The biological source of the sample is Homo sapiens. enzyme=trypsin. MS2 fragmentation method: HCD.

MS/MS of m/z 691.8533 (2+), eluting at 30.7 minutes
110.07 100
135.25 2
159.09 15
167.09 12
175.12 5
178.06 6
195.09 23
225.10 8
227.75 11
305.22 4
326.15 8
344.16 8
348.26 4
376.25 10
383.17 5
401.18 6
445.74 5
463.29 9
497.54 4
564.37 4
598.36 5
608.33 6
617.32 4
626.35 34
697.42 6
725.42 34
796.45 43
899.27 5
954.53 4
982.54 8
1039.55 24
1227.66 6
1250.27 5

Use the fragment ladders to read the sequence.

Since the precursor at m/z 691.8533 has charge 2+, its neutral mass is 1381.692 Da.

Stepping through the b ions from the N-terminus, beginning from a proton (1.007):
b1 376.25: +375.24 = A with the terminal +304.21
b2 463.29: +87.04 = S
b3 626.35: +163.06 = Y
b4 725.42: +99.07 = V
b5 796.45: +71.03 = A
b6 982.54: +186.09 = W
b7 1039.55: +57.01 = G
Subtract the last b ion from the whole peptide (MH+, less water): 325.14 = a gap, left open

The steps fix [TMTpro]-ASYVAWG{325.14}, where a mass stands for residues that they leave open.

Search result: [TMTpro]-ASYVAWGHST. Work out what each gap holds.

- HST: calculated 325.139, observed 325.14
Calculated mass 1381.695 Da; observed 1381.692 Da.

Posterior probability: 99%
Peaks accounted for: H immonium (110.07), W immonium (159.09), internal-GH-CO (167.09), internal-GH (195.09), internal-HS (225.10), tag ion (305.22), y3-H2O (326.15), y3 (344.16), a1 (348.26), b1 (376.25), y4-H2O (383.17), y4 (401.18), b2 (463.29), a3 (598.36), b3-H2O (608.33), b3 (626.35), a4 (697.42), b4 (725.42), b5 (796.45), a6 (954.53), b6 (982.54), b7 (1039.55)